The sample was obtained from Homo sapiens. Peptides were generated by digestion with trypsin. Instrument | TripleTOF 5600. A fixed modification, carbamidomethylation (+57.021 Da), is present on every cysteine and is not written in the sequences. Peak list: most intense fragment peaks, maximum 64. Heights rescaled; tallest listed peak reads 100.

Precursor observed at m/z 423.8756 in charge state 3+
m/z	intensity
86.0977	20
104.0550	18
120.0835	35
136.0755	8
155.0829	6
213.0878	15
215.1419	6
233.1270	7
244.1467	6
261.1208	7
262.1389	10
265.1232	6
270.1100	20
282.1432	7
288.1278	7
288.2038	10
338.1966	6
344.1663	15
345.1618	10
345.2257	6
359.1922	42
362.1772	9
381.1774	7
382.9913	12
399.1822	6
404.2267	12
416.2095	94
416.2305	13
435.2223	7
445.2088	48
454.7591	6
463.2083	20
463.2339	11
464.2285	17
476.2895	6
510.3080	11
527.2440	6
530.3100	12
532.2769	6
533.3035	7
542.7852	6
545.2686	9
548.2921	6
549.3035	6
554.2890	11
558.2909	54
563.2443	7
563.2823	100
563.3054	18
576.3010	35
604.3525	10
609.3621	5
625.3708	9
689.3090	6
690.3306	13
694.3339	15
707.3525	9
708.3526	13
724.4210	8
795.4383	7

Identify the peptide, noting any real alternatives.
TPYTIMFGPDK, probability 99%

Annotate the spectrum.
y2+ = 262.1389, y3+ = 359.1922, y4+ = 416.2095, y5+ = 563.2823, y5++ = 282.1432, y6+ = 694.3339, b3+ = 362.1772, b5+ = 576.3010, b6+ = 707.3525, y4-NH3+ = 399.1822, y5-H2O+ = 545.2686, b3-H2O+ = 344.1663, b4-H2O+ = 445.2088, b5-H2O+ = 558.2909, internal GP = 155.0829, internal PD = 213.0878, internal PY-CO = 233.1270, internal PY = 261.1208, internal GPD = 270.1100, immonium L/I = 86.0977, immonium M = 104.0550, immonium F = 120.0835, immonium Y = 136.0755

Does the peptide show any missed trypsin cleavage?
Zero.

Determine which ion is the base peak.
m/z 563.2823 is identified as y5+, representing the last 5 residues (FGPDK), charge 1+.